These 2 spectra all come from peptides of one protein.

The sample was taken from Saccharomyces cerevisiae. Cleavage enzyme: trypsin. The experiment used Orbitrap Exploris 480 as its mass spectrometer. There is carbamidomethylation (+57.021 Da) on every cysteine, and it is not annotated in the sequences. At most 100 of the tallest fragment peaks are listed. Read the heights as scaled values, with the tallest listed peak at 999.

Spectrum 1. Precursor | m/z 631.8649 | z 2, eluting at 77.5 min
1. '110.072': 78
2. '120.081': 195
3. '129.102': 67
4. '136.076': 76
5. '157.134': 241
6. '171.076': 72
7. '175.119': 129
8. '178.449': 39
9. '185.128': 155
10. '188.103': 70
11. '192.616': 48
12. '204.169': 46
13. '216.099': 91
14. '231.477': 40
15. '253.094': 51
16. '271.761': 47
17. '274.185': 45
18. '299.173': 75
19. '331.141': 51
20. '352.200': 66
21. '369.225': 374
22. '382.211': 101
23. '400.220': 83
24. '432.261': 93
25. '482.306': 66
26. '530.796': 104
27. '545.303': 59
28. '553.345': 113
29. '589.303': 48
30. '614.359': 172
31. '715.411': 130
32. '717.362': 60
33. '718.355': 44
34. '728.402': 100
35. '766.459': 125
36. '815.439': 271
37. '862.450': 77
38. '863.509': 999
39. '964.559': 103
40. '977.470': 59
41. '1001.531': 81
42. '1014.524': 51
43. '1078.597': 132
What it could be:
- ALNTPGGVAIPPR (99%)
Peak annotations: 175.119 y1, 369.225 y3, 482.306 y4, 553.345 y5, 766.459 y8, 863.509 y9, 432.261 y9 2+, 964.559 y10, 1078.597 y11, 185.128 b2, 299.173 b3, 400.220 b4, 352.200 y3-NH3, 530.796 y11-H2O 2+, 382.211 b4-H2O, 157.134 a2, 188.103 int. NT-CO, 216.099 int. NT

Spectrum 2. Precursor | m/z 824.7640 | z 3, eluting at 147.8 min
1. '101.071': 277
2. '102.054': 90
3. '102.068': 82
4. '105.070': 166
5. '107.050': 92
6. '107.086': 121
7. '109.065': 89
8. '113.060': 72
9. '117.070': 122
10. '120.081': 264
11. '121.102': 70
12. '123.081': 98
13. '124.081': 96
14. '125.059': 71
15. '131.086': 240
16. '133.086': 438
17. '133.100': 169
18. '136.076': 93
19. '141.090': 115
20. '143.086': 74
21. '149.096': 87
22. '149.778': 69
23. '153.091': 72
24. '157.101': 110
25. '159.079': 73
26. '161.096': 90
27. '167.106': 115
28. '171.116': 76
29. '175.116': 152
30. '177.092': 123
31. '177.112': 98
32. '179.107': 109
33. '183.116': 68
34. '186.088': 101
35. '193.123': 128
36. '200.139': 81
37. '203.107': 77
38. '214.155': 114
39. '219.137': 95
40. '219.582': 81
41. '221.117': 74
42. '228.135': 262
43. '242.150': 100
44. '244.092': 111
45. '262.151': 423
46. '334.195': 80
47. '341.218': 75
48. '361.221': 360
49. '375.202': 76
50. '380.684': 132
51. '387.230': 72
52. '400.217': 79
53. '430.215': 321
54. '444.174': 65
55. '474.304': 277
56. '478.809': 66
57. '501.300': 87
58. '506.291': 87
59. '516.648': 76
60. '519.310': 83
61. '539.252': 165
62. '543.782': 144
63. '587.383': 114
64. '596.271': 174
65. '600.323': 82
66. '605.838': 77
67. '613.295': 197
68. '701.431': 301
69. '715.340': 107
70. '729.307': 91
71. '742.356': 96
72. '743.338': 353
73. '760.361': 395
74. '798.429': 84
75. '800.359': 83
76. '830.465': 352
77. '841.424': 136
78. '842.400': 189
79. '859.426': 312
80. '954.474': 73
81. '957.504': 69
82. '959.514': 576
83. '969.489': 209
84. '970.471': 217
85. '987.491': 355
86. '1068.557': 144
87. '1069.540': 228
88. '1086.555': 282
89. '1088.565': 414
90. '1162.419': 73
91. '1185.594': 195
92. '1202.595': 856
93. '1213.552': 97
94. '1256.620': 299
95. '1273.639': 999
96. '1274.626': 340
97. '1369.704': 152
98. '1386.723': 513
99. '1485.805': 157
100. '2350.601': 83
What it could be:
- QLENAGFVQVIANEEENLLVSR (99%)
Peak annotations: 175.116 y1, 262.151 y2, 361.221 y3, 474.304 y4, 587.383 y5, 701.431 y6, 830.465 y7, 959.514 y8, 1088.565 y9, 1202.595 y10, 1273.639 y11, 1386.723 y12, 1485.805 y13, 242.150 b2, 613.295 b6, 760.361 b7, 859.426 b8, 987.491 b9, 1086.555 b10, 1256.620 y11-NH3, 1369.704 y12-NH3, 798.429 y14-H2O 2+, 539.252 b5-NH3, 596.271 b6-NH3, 742.356 b7-H2O, 743.338 b7-NH3, 841.424 b8-H2O, 842.400 b8-NH3, 969.489 b9-H2O, 970.471 b9-NH3, 1068.557 b10-H2O, 1069.540 b10-NH3, 101.071 a1, 214.155 a2, 186.088 int. NA, 200.139 int. VQ-CO, 228.135 int. VQ, 244.092 int. EN, 341.218 int. QVI, 375.202 int. FVQ, 444.174 int. ANEE, 102.054 imm E, 120.081 imm F

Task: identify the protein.
Uncharacterized mitochondrial membrane protein FMP10 (FMP10, P40098).

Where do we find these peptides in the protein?
QLENAGFVQVIANEEENLLVSR (89-110), ALNTPGGVAIPPR (111-123).

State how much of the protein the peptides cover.
The protein has 244 residues and they cover 35 of them (14%).